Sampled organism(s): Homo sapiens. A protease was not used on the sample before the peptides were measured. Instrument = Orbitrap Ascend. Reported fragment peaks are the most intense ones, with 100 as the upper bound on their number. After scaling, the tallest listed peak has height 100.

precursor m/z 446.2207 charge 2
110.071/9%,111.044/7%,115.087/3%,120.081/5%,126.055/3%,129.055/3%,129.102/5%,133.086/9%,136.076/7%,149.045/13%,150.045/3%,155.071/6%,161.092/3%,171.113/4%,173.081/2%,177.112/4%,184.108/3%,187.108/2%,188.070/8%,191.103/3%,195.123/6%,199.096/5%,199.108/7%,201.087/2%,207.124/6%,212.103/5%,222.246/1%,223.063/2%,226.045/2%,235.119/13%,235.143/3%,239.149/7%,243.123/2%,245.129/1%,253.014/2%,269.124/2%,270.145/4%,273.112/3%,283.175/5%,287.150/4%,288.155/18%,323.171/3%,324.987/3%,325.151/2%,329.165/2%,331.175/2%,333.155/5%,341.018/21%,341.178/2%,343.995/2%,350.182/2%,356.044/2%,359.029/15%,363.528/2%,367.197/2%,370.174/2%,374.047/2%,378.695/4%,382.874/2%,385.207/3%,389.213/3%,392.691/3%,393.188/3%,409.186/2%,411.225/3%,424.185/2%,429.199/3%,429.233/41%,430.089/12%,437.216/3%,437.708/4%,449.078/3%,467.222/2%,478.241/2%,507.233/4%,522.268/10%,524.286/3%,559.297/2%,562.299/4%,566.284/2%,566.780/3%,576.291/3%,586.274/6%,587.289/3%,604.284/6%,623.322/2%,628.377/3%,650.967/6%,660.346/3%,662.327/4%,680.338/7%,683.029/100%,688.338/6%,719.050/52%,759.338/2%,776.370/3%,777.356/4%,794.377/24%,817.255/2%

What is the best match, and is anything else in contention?
PNGTPHPTA
Posterior probability: 0.99

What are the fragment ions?
110.071 [Imm-H], 184.108 [a2], 191.103 [y2], 212.103 [b2], 269.124 [b3], 270.145 [y3-H2O], 288.155 [y3], 370.174 [b4], 392.691 [b8-H2O^2+], 393.188 [internal GTPH], 437.216 [p-H2O^2+], 437.708 [p-NH3^2+], 467.222 [b5], 522.268 [y5], 576.291 [a6], 586.274 [b6-H2O], 604.284 [b6], 662.327 [y7-H2O], 680.338 [y7], 776.370 [y8-H2O], 777.356 [y8-NH3], 794.377 [y8]

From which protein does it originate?
KH domain-containing RNA-binding protein QKI (QKI, Q96PU8), residues 264 to 272.